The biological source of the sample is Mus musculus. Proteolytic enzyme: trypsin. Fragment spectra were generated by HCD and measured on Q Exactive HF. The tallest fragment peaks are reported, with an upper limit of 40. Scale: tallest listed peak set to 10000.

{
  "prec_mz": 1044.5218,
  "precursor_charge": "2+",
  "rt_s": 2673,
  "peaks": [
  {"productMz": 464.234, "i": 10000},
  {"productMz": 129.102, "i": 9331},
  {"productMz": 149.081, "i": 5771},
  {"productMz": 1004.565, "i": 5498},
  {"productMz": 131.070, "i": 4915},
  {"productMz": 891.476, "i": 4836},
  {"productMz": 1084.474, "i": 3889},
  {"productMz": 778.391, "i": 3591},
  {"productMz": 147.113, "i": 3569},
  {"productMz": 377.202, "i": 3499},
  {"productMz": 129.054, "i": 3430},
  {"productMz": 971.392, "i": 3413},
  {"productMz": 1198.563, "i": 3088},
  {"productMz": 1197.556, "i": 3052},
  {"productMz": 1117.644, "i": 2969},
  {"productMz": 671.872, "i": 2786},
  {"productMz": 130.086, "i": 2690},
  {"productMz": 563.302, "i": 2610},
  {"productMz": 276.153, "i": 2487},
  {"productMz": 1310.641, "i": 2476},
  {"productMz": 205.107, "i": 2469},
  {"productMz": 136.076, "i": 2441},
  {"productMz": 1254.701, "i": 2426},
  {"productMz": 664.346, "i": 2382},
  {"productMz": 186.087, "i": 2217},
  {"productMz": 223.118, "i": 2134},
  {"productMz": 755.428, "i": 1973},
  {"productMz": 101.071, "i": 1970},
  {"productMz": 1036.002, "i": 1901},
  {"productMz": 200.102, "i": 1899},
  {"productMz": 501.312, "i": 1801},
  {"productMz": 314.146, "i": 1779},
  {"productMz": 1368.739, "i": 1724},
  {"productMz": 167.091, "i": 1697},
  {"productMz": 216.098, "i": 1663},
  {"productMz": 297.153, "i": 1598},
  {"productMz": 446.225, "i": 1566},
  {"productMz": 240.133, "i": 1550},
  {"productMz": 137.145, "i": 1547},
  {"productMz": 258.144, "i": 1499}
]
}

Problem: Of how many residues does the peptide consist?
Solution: The peptide has 19 residues.

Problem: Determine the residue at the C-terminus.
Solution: Lysine, symbol K.

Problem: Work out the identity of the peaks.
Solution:
mz,ion
101.071,immonium Q
129.102,y1-H2O
130.086,y1-NH3
136.076,immonium Y
147.113,y1
186.087,b3
200.102,internal AQ
216.098,internal NT
258.144,y2-H2O
276.153,y2
314.146,b4
377.202,y3
446.225,y4-H2O
464.234,y4
563.302,y5
664.346,y6
778.391,y7
891.476,y8
971.392,b9
1004.565,y9
1036.002,p-NH3 2+
1084.474,b10
1117.644,y10
1197.556,b11
1198.563,b11 iso1
1254.701,y11
1310.641,b12
1368.739,y12

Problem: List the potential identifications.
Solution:
- GGAQYDQNHIILNTVSTEK [confident]

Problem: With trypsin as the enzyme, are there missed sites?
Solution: None present.

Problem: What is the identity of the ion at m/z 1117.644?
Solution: That peak, m/z 1117.644, is y10: the last 10 residues (IILNTVSTEK), charge 1+.

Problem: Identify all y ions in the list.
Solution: y1, y2, y3, y4, y5, y6, y7, y8, y9, y10, y11 and y12.